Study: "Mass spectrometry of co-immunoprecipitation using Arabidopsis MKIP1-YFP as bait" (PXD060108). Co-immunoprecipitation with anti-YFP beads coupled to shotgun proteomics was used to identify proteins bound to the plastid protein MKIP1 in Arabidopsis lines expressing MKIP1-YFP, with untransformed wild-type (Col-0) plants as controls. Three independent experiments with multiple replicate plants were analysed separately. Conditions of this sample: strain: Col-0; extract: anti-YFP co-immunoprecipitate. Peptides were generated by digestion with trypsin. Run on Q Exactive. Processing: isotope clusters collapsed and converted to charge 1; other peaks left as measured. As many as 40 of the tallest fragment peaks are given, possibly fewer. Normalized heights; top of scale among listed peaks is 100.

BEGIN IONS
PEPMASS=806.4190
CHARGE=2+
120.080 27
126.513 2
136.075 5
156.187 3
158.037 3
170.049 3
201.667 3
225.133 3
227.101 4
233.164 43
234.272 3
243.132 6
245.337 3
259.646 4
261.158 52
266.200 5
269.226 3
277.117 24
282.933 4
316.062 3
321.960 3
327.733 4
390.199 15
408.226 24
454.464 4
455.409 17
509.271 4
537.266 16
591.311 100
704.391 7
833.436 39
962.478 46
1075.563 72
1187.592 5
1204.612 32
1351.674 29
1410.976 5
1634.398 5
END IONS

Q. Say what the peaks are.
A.
591.311: y5
704.391: y6
833.436: y7
962.478: y8
1075.563: y9
1204.612: y10
1351.674: y11
261.158: b2
408.226: b3
537.266: b4
233.164: a2
509.271: a4
227.101: PE internal
243.132: EL internal
277.117: FE internal
390.199: LFE internal
120.080: imm(F)

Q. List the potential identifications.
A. FLFELEELPEAFK
Confidence: 0.99
Alternative assignments: n/a

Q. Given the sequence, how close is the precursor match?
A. +0.1 ppm, based on a calculated m/z of 806.4189.

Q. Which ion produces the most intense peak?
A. mz=591.311; ion=y5; description=the last 5 residues (PEAFK), charge 1+